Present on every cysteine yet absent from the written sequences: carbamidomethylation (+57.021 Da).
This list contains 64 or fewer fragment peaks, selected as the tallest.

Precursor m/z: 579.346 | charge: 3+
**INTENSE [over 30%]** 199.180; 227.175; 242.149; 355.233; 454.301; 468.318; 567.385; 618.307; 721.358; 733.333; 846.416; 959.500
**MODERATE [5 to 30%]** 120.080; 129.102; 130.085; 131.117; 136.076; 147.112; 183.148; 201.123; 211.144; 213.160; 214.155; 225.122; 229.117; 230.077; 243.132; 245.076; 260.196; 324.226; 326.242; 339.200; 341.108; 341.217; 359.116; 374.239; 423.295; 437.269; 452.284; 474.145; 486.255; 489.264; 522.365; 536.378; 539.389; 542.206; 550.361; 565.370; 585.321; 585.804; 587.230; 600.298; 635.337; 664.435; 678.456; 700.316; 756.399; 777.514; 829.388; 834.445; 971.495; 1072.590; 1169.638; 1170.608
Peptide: LQILVPLLLDEDNLK
Match probability: 99%
Next best: n/a
Modifications: none; Elemental formula: C80H138N18O24; Theoretical neutral mass: 1735.0131 Da; Cleavages seen: 13 of 14; Residues the ladder does not order: L1-Q2
Annotation: 129.10 = y1-H2O | 130.09 = y1-NH3 | 147.11 = y1 | 183.15 = internal PL-CO | 199.18 = internal IL-CO | 201.12 = internal LD-CO | 211.14 = internal PL | 213.16 = internal LV | 214.16 = a2 | 225.12 = b2-NH3 | 227.18 = internal IL | 229.12 = internal LD | 230.08 = internal DN | 242.15 = b2 | 245.08 = internal DE | 260.20 = y2 | 324.23 = internal PLL | 326.24 = internal ILV | 341.11 = internal EDN-H2O | 355.23 = b3 | 359.12 = internal EDN | 374.24 = y3 | 423.30 = internal ILVP | 454.30 = internal QILV | 468.32 = b4 | 474.15 = internal DEDN | 489.26 = y4 | 539.39 = a5 | 550.36 = b5-NH3 | 567.39 = b5 | 585.32 = y10(2+) | 600.30 = y5-H2O | 618.31 = y5 | 664.44 = b6 | 733.33 = y6 | 777.51 = b7 | 829.39 = y7-NH3 | 846.42 = y7 | 959.50 = y8 | 1072.59 = y9 | 1169.64 = y10

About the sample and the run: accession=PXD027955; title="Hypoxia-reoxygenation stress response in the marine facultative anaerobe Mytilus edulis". Derived from Mytilus edulis. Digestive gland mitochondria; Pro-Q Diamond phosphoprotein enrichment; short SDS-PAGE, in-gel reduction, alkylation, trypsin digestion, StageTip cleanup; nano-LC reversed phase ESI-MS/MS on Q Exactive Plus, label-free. Sample details: material: digestive gland mitochondria; extract: phosphoprotein enrichment; treatment: normoxic control. Enzyme: trypsin.